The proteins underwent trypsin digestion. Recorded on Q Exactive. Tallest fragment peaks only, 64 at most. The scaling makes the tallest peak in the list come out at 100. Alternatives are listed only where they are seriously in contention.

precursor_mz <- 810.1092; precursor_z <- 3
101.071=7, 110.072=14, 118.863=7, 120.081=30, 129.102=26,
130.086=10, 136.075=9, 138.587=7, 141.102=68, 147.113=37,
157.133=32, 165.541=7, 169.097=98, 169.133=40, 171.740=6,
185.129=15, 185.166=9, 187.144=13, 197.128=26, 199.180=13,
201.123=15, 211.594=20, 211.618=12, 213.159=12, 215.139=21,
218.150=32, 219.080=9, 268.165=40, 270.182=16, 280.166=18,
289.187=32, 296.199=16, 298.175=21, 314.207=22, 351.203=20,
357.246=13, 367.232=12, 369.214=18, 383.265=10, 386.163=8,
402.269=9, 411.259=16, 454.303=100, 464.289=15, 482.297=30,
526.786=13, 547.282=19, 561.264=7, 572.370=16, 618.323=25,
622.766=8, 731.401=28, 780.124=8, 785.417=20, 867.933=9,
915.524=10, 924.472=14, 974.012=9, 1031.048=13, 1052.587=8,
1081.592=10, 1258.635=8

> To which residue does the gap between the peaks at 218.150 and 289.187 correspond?
The gap equals 71.037 and corresponds to alanine (A), which has a residue mass of 71.037.

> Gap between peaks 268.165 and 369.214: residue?
The spacing of 101.049 matches threonine (T), whose residue mass is 101.048.

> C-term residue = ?
Lysine, written K.

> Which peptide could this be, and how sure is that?
APVTLVIGDLSFYHDLN[Deamidated]GLLAAK, high

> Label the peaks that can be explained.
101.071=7 [?], 110.072=14 [imm(H)], 118.863=7 [?], 120.081=30 [imm(F)], 129.102=26 [y1-H2O],
130.086=10 [y1-NH3], 136.075=9 [imm(Y)], 138.587=7 [?], 141.102=68 [a2], 147.113=37 [y1],
157.133=32 [internal-LA-CO], 165.541=7 [?], 169.097=98 [b2], 169.133=40 [internal-PV-CO], 171.740=6 [?],
185.129=15 [internal-LA], 185.166=9 [internal-LV-CO], 187.144=13 [internal-TL-CO], 197.128=26 [internal-PV], 199.180=13 [?],
201.123=15 [y2-NH3], 211.594=20 [?], 211.618=12 [?], 213.159=12 [internal-LV], 215.139=21 [internal-TL],
218.150=32 [y2], 219.080=9 [?], 268.165=40 [b3], 270.182=16 [internal-VIG], 280.166=18 [internal-PVT-H2O],
289.187=32 [y3], 296.199=16 [internal-VTL-H2O], 298.175=21 [internal-PVT], 314.207=22 [internal-VTL], 351.203=20 [b4-H2O],
357.246=13 [?], 367.232=12 [?], 369.214=18 [b4], 383.265=10 [internal-LVIG], 386.163=8 [?],
402.269=9 [y4], 411.259=16 [internal-PVTL], 454.303=100 [a5], 464.289=15 [b5-H2O], 482.297=30 [b5],
526.786=13 [y10²⁺], 547.282=19 [?], 561.264=7 [?], 572.370=16 [y6], 618.323=25 [?],
622.766=8 [?], 731.401=28 [?], 780.124=8 [?], 785.417=20 [?], 867.933=9 [y16²⁺],
915.524=10 [y9], 924.472=14 [y17²⁺], 974.012=9 [y18²⁺], 1031.048=13 [?], 1052.587=8 [y10],
1081.592=10 [?], 1258.635=8 [?]